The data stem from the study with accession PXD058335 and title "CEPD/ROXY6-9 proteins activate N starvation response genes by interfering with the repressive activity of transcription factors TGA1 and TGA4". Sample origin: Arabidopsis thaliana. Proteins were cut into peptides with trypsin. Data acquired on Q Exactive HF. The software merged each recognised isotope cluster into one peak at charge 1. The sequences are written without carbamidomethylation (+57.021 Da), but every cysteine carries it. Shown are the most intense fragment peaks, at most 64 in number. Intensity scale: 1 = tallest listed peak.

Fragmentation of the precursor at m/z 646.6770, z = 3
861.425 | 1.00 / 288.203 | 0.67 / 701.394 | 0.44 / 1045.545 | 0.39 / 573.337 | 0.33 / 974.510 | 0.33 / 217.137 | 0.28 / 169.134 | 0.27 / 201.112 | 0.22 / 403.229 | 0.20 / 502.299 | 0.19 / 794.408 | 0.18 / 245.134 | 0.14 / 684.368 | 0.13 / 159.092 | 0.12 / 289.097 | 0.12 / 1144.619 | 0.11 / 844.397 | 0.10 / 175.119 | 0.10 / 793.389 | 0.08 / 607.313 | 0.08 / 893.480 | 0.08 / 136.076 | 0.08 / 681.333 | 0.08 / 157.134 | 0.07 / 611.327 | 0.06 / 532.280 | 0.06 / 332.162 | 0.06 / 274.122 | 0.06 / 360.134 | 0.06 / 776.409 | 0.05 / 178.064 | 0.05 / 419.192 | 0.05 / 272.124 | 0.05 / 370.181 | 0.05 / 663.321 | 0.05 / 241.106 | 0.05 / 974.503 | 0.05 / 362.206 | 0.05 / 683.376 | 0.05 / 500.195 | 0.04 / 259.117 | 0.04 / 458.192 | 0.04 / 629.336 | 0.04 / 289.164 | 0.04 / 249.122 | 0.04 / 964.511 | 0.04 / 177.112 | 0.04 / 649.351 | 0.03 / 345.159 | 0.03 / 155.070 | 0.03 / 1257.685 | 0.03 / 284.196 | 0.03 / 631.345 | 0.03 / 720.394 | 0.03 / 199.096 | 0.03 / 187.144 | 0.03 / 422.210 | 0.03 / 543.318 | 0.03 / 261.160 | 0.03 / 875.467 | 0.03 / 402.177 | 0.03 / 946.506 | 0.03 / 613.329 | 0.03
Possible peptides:
1) LMSTTFLVAICQAVDLR - 0.99
Mods: only the fixed ones
Precursor error: -1.2 ppm
Bonds covered: 13 of 16
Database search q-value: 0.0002
Neutral mass: 1937.009 Da
Explained peaks:
175.119 → y1
288.203 → y2
403.229 → y3
502.299 → y4
573.337 → y5
701.394 → y6
861.425 → y7
974.510 → y8
1045.545 → y9
1144.619 → y10
1257.685 → y11
245.134 → b2
332.162 → b3
681.333 → b6
794.408 → b7
893.480 → b8
964.511 → b9
683.376 → y6-H2O
684.368 → y6-NH3
844.397 → y7-NH3
422.210 → y7-H2O++
663.321 → b6-H2O
776.409 → b7-H2O
875.467 → b8-H2O
946.506 → b9-H2O
217.137 → a2
249.122 → internal TF
261.160 → internal FL
274.122 → internal IC
284.196 → internal LVA
289.097 → internal CQ
345.159 → internal AIC
360.134 → internal CQA
362.206 → internal TFL
402.177 → internal ICQ